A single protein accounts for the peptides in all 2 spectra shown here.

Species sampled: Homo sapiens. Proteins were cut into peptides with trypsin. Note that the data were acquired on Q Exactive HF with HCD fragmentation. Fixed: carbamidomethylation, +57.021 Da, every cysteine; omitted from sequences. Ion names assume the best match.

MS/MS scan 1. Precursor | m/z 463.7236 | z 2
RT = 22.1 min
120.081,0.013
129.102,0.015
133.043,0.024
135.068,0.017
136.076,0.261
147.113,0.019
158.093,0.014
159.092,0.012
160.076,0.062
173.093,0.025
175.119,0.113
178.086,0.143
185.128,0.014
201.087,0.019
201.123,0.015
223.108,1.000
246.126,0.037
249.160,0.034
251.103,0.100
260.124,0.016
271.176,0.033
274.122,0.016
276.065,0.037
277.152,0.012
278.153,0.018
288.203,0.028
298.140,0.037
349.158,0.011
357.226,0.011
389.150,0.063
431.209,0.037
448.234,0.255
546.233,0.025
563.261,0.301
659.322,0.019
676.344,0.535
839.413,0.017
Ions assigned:
175.119	y1 +R
288.203	y2 +I
448.234	y3 +C
563.261	y4 +D
676.344	y5 +L
839.413	y6 +Y
251.103	b2 +SY
158.093	y1-NH3
271.176	y2-NH3
431.209	y3-NH3
546.233	y4-NH3
659.322	y5-NH3
223.108	a2
246.126	int. CI-CO
274.122	int. CI
276.065	int. DC
389.150	int. LDC
133.043	imm. C(cam)
136.076	imm. Y
Proposed peptide: SYLDCIR, probability 99%

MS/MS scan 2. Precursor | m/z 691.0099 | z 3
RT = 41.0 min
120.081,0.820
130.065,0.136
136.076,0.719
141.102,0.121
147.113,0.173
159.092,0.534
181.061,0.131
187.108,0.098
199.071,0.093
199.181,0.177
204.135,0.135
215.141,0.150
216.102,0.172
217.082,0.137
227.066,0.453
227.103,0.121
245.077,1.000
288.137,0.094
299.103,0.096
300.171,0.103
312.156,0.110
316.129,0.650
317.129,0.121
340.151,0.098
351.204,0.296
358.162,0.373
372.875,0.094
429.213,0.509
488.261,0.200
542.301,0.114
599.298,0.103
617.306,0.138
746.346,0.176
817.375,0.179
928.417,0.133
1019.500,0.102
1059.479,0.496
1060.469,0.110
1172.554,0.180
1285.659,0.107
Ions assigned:
147.113	y1 +K
204.135	y2 +G
351.204	y3 +F
488.261	y4 +H
617.306	y5 +E
746.346	y6 +Q[+0.9840]
817.375	y7 +A
1059.479	y9 +NQ
1172.554	y10 +L
1285.659	y11 +L
245.077	b2 +ED
358.162	b3 +L
187.108	y2-NH3
599.298	y5-H2O
928.417	y8-NH3
227.066	b2-H2O
340.151	b3-H2O
217.082	a2
300.171	int. IW
316.129	int. WE
429.213	int. IWE
120.081	imm. F
159.092	imm. W
Proposed peptide: EDLIWELLNQAQ[+0.9840]EHFGK, probability 99%

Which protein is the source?
Serotransferrin (TF, P02787).

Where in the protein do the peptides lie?
SYLDCIR (63-69), EDLIWELLNQAQEHFGK (279-295).

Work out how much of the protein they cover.
3% of the protein: 24 of 698 residues.